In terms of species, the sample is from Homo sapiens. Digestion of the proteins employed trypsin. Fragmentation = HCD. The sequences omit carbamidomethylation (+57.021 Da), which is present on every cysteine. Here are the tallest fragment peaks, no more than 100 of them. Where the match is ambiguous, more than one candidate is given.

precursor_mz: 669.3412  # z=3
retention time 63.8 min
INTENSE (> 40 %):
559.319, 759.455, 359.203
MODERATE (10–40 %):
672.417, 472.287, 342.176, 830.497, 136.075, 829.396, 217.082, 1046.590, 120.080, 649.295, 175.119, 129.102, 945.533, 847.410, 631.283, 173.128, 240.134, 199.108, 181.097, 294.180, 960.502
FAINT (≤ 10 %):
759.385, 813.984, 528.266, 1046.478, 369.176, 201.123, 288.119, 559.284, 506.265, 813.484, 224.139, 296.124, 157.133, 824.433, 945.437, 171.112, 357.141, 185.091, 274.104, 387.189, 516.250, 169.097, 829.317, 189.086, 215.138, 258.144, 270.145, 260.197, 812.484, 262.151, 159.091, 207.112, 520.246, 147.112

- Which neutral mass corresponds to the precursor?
  2005.002 Da, calculated as (m/z − 1.00728) × 3.

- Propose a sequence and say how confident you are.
  Q(+0.98)KEFDPTITDASLSLPSR [0.99]

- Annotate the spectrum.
  - imm(F), 120.08
- internal PT-CO, 171.11
- internal SL-CO, 173.13
- y1, 175.12
- internal PT-H2O, 181.10
- b3-H2O++, 185.09
- internal TD-CO, 189.09
- internal PT, 199.11
- internal SL, 201.12
- internal TI, 215.14
- internal TD, 217.08
- b2-H2O, 240.13
- b2, 258.14
- y2, 262.15
- internal DAS, 274.10
- internal TDA, 288.12
- y3-NH3, 342.18
- y3, 359.20
- b3-H2O, 369.18
- b3, 387.19
- y4, 472.29
- internal PTITD, 528.27
- y5, 559.32

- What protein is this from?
  Caldesmon (CALD1, Q05682), residues 118 to 135.

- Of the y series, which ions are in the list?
  y1, y2, y3, y4 and y5.

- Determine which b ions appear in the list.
  b2 and b3.

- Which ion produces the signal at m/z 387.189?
  The identity of the m/z 387.189 peak is b3: the first 3 residues (QKE), charge 1+.